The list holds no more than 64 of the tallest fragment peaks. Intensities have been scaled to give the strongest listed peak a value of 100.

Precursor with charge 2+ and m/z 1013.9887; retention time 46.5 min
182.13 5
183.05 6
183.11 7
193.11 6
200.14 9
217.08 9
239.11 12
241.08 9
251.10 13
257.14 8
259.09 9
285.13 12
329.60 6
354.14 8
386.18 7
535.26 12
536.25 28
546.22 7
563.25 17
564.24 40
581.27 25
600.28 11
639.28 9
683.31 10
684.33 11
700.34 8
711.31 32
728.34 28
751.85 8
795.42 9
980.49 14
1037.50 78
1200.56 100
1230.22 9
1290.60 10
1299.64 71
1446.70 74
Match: QVDTHFVYGGEYLGNTAR
Est. probability: 90%
Modifications: none
Formula: C90H131N25O29
Theoretical neutral mass: 2025.9545 Da
Intensity explained: 74%
Cleavages seen: 5 of 17
Organism: Leishmania mexicana
Order taken from the database: Q1-H5, G10-R18
Matched peaks:
182.13 5 ?
183.05 6 ?
183.11 7 ?
193.11 6 ?
200.14 9 a2
217.08 9 internal DT
239.11 12 internal TH
241.08 9 ?
251.10 13 ?
257.14 8 internal HF-CO
259.09 9 ?
285.13 12 internal HF
329.60 6 ?
354.14 8 ?
386.18 7 internal THF
535.26 12 ?
536.25 28 ?
546.22 7 ?
563.25 17 b5-H2O
564.24 40 b5-NH3
581.27 25 b5
600.28 11 ?
639.28 9 ?
683.31 10 ?
684.33 11 ?
700.34 8 a6
711.31 32 b6-NH3
728.34 28 b6
751.85 8 ?
795.42 9 ?
980.49 14 y9
1037.50 78 y10
1200.56 100 y11
1230.22 9 ?
1290.60 10 ?
1299.64 71 y12
1446.70 74 y13

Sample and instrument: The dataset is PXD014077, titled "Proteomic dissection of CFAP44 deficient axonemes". The sample was prepared from Leishmania mexicana MHOM/GT/2001/U1103. Sample conditions: strain: MHOM/GT/2001/U1103 Cas9 T7; material: flagellar skeletons (axonemes) of promastigotes; genotype: parental (Cas9 T7); extract: detergent- and salt-insoluble flagellar skeleton fraction. The digesting enzyme was trypsin. Note that the data were acquired on Q Exactive with HCD fragmentation.